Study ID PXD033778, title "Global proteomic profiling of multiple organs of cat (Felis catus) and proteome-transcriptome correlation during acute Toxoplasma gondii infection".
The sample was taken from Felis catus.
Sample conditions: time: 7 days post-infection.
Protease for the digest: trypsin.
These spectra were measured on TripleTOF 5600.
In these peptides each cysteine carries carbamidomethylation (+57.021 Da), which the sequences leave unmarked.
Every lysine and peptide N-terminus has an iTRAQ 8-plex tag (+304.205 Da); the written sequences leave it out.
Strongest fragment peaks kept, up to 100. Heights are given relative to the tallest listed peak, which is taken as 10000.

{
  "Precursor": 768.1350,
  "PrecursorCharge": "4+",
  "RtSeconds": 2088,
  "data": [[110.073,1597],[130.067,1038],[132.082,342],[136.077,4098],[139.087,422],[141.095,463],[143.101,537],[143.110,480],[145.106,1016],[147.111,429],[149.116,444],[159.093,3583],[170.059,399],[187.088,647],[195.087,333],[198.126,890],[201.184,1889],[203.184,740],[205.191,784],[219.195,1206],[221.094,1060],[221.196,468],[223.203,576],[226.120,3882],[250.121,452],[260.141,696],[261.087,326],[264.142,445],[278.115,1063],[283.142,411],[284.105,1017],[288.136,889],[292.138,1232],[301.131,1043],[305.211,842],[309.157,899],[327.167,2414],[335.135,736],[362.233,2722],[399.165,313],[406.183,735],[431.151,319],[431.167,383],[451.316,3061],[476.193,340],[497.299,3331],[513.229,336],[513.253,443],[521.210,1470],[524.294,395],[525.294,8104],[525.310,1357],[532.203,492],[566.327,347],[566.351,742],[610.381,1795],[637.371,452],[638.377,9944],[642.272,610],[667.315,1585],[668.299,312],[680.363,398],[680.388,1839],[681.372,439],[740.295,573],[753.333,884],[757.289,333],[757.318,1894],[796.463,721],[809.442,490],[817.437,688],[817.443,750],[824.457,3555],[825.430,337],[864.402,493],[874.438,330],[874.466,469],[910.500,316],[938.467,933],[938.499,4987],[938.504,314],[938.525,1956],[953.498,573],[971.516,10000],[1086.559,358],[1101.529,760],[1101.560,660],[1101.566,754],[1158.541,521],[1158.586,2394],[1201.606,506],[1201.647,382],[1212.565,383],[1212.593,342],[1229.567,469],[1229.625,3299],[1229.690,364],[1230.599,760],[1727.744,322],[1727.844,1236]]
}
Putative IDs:
1. GYIWNYGAIPQTWEDPGHNDK (confident)
Formula: C127[13C]14H201N35[15N]2O40 | Precursor mass error: -4.3 ppm | Matched intensity: 64% | Taxon: Felis catus
Fragment annotation:
110.073,H immonium
136.077,Y immonium
159.093,W immonium
195.087,int(GH)
260.141,int(TW-CO)
278.115,int(NY)
288.136,int(TW)
292.138,int(PGH)
301.131,int(WN)
305.211,cleaved tag
309.157,int(PQT-H2O)
327.167,int(PQT)
335.135,int(NYG)
362.233,b1
406.183,int(PGHN)
451.316,y1
497.299,a2
521.210,int(WNYG)
525.294,b2
532.203,int(TWED)
566.351,y2
610.381,a3
638.377,b3
680.388,y3
757.318,int(PQTWED)
796.463,a4
817.443,y4
824.457,b4
864.402,y12++
874.466,y5
938.504,b5
953.498,y6-H2O
971.516,y6
1086.559,y7
1101.566,b6
1158.586,b7
1212.593,b8-NH3
1229.625,b8
1727.844,y12